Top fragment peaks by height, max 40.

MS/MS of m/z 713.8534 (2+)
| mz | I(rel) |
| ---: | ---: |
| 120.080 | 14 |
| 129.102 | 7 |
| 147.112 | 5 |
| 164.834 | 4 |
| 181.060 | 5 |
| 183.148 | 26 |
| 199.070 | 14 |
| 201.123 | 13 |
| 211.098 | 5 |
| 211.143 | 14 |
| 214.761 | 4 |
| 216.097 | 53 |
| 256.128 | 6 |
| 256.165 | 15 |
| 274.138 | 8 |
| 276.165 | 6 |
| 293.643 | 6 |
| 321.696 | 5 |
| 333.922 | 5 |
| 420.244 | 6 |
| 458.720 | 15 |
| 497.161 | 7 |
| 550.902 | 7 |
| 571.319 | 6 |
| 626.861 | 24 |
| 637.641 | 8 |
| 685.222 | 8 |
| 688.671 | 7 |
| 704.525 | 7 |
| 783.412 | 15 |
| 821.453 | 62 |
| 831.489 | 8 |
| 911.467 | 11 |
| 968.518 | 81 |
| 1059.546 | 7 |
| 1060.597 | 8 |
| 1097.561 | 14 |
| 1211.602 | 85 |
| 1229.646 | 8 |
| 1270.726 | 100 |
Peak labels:
imm(F): 120.080
b2-NH3: 199.070
SI internal: 201.123
b2: 216.097
y2: 276.165
y7: 821.453
y8: 968.518
y9: 1097.561
y10: 1211.602
Matches:
1. SQNEFTSIMLTR | 90%
Calculated monoisotopic mass: 1425.6922 Da; Precursor error: +0.0 ppm; Backbone bonds with an ion: 5 of 11; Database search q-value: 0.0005; Observed mass: 1425.692 Da; Residues the ladder does not order: S1-Q2, T6-L10, T11-R12

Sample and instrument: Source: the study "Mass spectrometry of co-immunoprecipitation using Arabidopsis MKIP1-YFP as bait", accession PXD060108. The biological material was derived from Arabidopsis thaliana. Conditions of this sample: strain: Col-0; extract: anti-YFP co-immunoprecipitate. The protein sample was treated with trypsin for digestion. These spectra were measured on Q Exactive. Peaks come from MaxQuant's processed lists, in which most multiply charged fragments are given as 1+.